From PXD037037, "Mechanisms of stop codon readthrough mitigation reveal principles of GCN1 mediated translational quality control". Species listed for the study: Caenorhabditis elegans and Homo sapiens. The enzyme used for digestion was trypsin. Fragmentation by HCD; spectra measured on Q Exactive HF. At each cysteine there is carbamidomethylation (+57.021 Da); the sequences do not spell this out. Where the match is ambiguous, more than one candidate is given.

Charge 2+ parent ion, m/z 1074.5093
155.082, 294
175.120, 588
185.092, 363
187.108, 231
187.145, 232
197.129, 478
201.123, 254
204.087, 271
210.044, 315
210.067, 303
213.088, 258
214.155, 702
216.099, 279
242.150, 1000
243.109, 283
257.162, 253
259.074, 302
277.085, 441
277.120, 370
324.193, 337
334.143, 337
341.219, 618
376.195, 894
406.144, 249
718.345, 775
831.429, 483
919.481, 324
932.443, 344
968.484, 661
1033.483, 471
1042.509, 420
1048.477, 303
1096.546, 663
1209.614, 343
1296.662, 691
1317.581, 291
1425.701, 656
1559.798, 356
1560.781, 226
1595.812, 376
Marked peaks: 175.120 = y_1 +R; 376.195 = y_3 +SN; 718.345 = y_6 +NLD; 831.429 = y_7 +L; 968.484 = y_8 +H; 1096.546 = y_9 +Q; 1209.614 = y_10 +I; 1296.662 = y_11 +S; 1425.701 = y_12 +E; 1595.812 = y_14 +GL; 277.085 = b_2 +EM[+15.9949]; 1317.581 = b_11; 213.088 = b_2-CH4SO; 259.074 = b_2-H2O; 406.144 = b_3-H2O; 1042.509 = prec-CH4SO 2+; 201.123 = int SI; 214.155 = int IQ-CO; 242.150 = int IQ; 341.219 = int LNL
Putative IDs:
* EM[+15.9949]FEGLESIQHLNLDSNR - very strong
Modified residues: oxidation on M2
Error: +4.1 ppm
Share of listed intensity explained: 63%
Bond coverage: 11 of 17
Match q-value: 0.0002
Source protein: Leucine-rich repeat-containing protein let-4 (sym-1, G5EFP4)
Protein positions: 295-312
Precursor neutral mass: 2147.004 Da
Order not fixed by the main ion series: E1-M2, F3-E4, G5-L6, N13-D15, S16-N17